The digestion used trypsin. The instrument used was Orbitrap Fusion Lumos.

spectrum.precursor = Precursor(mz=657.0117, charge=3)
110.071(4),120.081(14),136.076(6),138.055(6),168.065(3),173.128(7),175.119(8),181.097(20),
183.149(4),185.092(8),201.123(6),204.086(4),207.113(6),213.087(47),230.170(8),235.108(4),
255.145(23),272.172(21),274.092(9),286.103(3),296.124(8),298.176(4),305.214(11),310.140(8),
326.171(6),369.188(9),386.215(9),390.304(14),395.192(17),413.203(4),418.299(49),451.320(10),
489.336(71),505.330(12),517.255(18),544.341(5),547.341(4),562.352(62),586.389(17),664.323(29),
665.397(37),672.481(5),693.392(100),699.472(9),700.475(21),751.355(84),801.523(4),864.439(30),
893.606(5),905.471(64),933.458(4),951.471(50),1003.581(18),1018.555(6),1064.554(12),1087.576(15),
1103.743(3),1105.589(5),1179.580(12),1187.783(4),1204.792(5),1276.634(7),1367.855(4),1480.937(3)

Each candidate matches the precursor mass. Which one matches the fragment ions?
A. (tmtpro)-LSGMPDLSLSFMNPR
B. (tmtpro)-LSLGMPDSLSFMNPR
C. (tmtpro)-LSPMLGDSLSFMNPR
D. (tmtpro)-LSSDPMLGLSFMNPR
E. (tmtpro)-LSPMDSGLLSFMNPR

Choice A, (tmtpro)-LSGMPDLSLSFMNPR. Matched b and y ion counts: 18 for A, 12 for B, 12 for C, 10 for D and 10 for E.

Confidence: almost certain, 99%
Ion assignments: 693.392: b4, 751.355: y6, 905.471: b6, 562.352: b3, 951.471: y8, 418.299: b1, 213.087: internal PD, 665.397: a4, 864.439: y7, 664.323: y5, 255.145: y2-NH3, 272.172: y2, 517.255: y4, 1087.576: b8-H2O, 390.304: a1, 120.081: immonium F, 1064.554: y9, 505.330: b2, 1179.580: y10, 305.214: tag ion, 369.188: y3-NH3, 386.215: y3, 175.119: y1, 185.092: internal PD-CO, 173.128: internal LS-CO, 1276.634: y11, 201.123: internal LS, 1018.555: b7, 326.171: internal PDL, 207.113: internal SF-CO, 1105.589: b8, 544.341: b3-H2O, 413.203: internal PDLS, 933.458: y8-H2O, 235.108: internal SF